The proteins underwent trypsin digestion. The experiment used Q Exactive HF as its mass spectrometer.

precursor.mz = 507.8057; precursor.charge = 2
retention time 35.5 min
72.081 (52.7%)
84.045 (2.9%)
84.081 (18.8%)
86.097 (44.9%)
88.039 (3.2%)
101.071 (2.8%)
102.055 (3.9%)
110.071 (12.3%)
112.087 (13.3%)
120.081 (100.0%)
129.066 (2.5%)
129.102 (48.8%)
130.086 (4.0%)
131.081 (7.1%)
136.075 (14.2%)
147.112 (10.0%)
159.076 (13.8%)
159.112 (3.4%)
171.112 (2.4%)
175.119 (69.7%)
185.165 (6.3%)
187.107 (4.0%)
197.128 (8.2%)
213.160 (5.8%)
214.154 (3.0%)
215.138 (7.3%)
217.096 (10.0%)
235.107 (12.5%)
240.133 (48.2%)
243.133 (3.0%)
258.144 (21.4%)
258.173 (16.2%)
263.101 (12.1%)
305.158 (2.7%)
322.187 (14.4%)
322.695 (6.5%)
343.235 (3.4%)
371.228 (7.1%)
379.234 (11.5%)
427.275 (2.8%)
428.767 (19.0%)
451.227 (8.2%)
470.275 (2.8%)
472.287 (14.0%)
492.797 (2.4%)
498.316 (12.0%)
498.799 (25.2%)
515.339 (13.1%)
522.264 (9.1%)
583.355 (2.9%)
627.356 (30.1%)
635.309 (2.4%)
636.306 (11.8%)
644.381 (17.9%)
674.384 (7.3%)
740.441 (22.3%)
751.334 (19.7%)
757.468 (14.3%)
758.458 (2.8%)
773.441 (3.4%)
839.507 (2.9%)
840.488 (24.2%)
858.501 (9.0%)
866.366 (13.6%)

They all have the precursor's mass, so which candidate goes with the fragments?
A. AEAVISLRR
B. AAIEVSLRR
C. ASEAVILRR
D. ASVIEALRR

Choice D (ASVIEALRR). Totals of matched b and y ions: 3 for A, 3 for B, 5 for C and 13 for D.

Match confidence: near certain, 99%
Peak identities:
immonium V	72.08
immonium E-H2O	84.05
immonium L/I	86.10
immonium E	102.06
immonium R-NH3	112.09
a2	131.08
b2	159.08
internal SV-CO	159.11
y1	175.12
internal VI-CO	185.17
internal SV	187.11
internal VI	213.16
internal IE-CO	215.14
b3-H2O	240.13
internal IE	243.13
b3	258.14
y4 2+	258.17
y5 2+	322.70
a4	343.24
b4	371.23
y6 2+	379.23
y3-NH3	427.28
y7 2+	428.77
y8 2+	472.29
y4-NH3	498.32
precursor-H2O 2+	498.80
y4	515.34
y5-NH3	627.36
y5	644.38
y6-NH3	740.44
y6	757.47
y7-NH3	839.51
b8	840.49
Another precursor seems to contribute: FDDNAEFR, 2+, precursor 507.22. Ions: b2 263.10, y2 322.19, y3 451.23, y4 522.26, y5 636.31, y6 751.33, y7 866.37